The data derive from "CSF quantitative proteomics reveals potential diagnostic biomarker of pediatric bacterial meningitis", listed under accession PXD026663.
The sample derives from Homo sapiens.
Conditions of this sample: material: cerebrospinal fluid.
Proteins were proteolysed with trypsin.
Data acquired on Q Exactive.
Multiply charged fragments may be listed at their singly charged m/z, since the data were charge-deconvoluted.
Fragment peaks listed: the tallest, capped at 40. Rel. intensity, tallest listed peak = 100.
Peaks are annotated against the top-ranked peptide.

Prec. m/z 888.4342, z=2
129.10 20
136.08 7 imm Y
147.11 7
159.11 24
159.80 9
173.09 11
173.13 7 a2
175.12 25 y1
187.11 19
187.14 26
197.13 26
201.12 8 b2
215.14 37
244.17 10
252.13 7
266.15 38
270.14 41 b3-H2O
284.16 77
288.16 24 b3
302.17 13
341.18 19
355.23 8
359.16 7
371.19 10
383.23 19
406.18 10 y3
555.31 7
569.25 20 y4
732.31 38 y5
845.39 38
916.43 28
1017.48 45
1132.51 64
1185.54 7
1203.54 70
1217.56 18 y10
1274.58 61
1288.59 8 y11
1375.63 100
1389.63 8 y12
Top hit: LSSVTAVDTAVYYC[+57.0215]AR (very strong)
Modified residues: carbamidomethylation on C14 | Theoretical neutral mass: 1774.8560 Da | Precursor mass error: -1.2 ppm | Matched intensity: 21% | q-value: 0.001 | Protein's organism: Homo sapiens | Measured neutral mass: 1774.854 Da | Residues whose order the peaks leave open: L1-S2, V7-V11, C14-A15